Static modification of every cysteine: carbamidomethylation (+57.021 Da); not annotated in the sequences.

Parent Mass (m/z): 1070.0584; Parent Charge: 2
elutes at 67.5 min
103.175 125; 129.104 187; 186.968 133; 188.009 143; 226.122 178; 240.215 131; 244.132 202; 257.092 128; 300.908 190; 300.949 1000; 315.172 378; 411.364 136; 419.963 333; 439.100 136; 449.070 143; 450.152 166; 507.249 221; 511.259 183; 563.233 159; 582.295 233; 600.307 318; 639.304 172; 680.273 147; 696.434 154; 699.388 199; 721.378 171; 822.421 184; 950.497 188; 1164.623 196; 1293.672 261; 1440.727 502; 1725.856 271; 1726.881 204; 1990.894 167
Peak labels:
507.249: y5
721.378: y7
822.421: y8
950.497: y9
1164.623: y11
1293.672: y12
1440.727: y13
1725.856: y16
244.132: b3
315.172: b4
600.307: b7
699.388: b8
129.104: y1-H2O
226.122: b3-H2O
511.259: b6-H2O
582.295: b7-H2O
Peptide call: ATAAVDAVFETIQTTLSSGEK
ID confidence: 0.99
Mods: none | Formula: C92H151N23O35 | Calculated monoisotopic mass: 2138.0743 Da | Bonds covered: 11 of 20 | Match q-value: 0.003 | Protein match: DNA-binding protein HU (RAK27_17515, A0AAW9KA31) | Protein positions: 22-42 | Observed mass: 2138.102 Da | Specificity: one end was not made by the enzyme

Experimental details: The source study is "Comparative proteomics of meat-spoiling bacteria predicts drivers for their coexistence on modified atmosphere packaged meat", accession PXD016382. Sample conditions: material: bacterial cells; medium: meat simulation medium; time: exponential growth phase. Proteolysis: trypsin. Run on Q Exactive HF-X, fragmented with HCD.